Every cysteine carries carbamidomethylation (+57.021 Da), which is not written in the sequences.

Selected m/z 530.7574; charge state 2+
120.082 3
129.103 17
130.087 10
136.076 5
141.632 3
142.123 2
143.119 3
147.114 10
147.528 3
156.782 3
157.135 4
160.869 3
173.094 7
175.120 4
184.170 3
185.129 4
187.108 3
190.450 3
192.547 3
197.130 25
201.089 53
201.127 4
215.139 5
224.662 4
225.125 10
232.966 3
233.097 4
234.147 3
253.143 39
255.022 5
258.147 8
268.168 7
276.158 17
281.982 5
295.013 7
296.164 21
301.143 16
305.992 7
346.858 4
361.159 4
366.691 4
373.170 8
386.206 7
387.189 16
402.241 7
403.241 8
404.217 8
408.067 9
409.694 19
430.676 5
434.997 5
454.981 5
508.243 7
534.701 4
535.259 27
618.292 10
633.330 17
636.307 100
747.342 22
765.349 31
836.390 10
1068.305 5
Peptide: [Gln->pyro-Glu]-QLAETMQEK
Reliability: 99%
Calculated monoisotopic mass: 1059.4907 Da
Mass error: +9.0 ppm
Explained intensity: 67%
Protein: Growth arrest-specific protein 2 (GAS2, O43903)
Residues: 69-77
Protein's organism: Homo sapiens
Observed mass: 1059.500 Da
Peak annotations: 129.103 is y1-18; 130.087 is y1-17; 147.114 is y1; 157.135 is internal LA-28; 173.094 is internal AE-28; 185.129 is internal LA; 197.130 is a2; 201.089 is internal AE; 225.125 is b2; 233.097 is internal TM; 258.147 is y2-18; 268.168 is a3; 276.158 is y2; 296.164 is b3; 361.159 is internal TMQ; 386.206 is y3-18; 387.189 is y3-17; 404.217 is y3; 409.694 is y7-18(2+); 508.243 is b5-18; 535.259 is y4; 618.292 is y5-18; 636.307 is y5; 747.342 is y6-18; 765.349 is y6; 836.390 is y7

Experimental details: The material is from Homo sapiens. Tandem mass spectra were obtained by HCD.